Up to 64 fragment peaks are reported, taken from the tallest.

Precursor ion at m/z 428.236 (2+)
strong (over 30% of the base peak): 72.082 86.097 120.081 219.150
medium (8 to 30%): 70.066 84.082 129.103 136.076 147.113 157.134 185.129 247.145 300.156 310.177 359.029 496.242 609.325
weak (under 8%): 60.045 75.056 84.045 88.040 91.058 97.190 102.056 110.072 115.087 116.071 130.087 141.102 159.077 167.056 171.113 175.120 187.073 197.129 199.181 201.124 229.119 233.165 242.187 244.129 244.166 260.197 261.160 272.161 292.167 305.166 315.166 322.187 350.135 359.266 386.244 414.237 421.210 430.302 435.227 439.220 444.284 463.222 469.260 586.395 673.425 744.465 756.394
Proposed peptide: VFIGEYK
Match confidence: 99%
Mods: none
Formula: C42H62N8O11
Calculated monoisotopic mass: 854.4538 Da
Share of listed intensity explained: 78%
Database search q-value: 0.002
Protein match: Vitellogenin A (VgA, A0A1L5LBJ0)
Residues: 587-593
Peak assignments:
72.082 imm(V)
84.045 imm(E-H2O)
84.082 imm(K-NH3)
86.097 imm(L/I)
102.056 imm(E)
120.081 imm(F)
129.103 y_1-H2O
130.087 y_1-NH3
136.076 imm(Y)
147.113 y_1
159.077 int GE-CO
171.113 int IG
187.073 int GE
219.150 a_2
233.165 int FI-CO
247.145 b_2
261.160 int FI
292.167 y_2-H2O
300.156 int IGE
305.166 y_5^2
310.177 y_2
350.135 int GEY
421.210 y_3-H2O
439.220 y_3
463.222 int IGEY
496.242 y_4
609.325 y_5
756.394 y_6

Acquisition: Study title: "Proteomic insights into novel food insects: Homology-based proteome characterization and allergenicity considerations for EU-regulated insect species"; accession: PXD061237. Six edible insect species were profiled by nanoflow LC-MS/MS to build homology-based protein databases and detect allergens. The design compares species rather than treatments. Recorded for this sample: material: dried whole insect powder. The peptides come from proteins digested with trypsin. The mass spectrometer used for acquisition was Q Exactive HF.